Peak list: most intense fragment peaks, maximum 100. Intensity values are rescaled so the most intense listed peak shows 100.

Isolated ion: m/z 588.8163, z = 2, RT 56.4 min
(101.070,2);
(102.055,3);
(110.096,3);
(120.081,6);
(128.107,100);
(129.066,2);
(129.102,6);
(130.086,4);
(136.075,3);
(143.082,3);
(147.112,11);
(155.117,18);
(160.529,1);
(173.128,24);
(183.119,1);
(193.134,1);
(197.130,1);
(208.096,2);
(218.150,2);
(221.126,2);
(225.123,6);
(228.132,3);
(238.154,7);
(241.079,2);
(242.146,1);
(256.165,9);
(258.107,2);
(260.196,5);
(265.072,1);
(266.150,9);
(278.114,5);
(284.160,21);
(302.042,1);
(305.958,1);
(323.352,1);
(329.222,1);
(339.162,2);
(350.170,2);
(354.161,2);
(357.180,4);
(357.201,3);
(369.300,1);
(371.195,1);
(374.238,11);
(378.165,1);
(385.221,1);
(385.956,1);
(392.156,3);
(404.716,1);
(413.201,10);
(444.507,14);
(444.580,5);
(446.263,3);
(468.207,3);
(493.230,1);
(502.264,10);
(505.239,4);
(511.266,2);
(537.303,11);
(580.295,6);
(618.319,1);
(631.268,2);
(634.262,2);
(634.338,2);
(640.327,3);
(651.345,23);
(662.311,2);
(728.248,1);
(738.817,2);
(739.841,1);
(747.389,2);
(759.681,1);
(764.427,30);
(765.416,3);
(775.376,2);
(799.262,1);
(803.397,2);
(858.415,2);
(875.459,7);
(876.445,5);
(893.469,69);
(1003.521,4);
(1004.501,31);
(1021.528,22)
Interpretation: (+42.01)-LQELNYNLK
Estimated probability: 99%
Modified residues: acetylation on the N-terminus
Chemical formula: C53H85N13O17
Source protein: Signal transducer and activator of transcription 1-alpha/beta (STAT1, P42224)
Location: 351-359
Order taken from the database: none
Annotation: 128.107 a1 | 893.469 y7 | 1004.501 y8-17 | 764.427 y6 | 651.345 y5 | 1021.528 y8 | 284.160 b2 | 147.112 y1 | 537.303 y4 | 374.238 y3 | 413.201 b3 | 502.264 y8-18(2+) | 266.150 b2-18 | 256.165 a2 | 875.459 y7-18 | 129.102 y1-18 | 260.196 y2 | 876.445 y7-17 | 278.114 int(NY) | 505.239 int(LNYN) | 130.086 y1-17 | 1003.521 y8-18 | 392.156 int(NYN) | 228.132 int(LN) | 136.075 imm(Y) | 102.055 imm(E) | 640.327 b5 | 101.070 imm(Q) | 258.107 int(QE) | 803.397 b6 | 511.266 y8(2+)

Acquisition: Organism of origin: Homo sapiens. Proteins were subjected to digestion with trypsin. Fragmentation by HCD.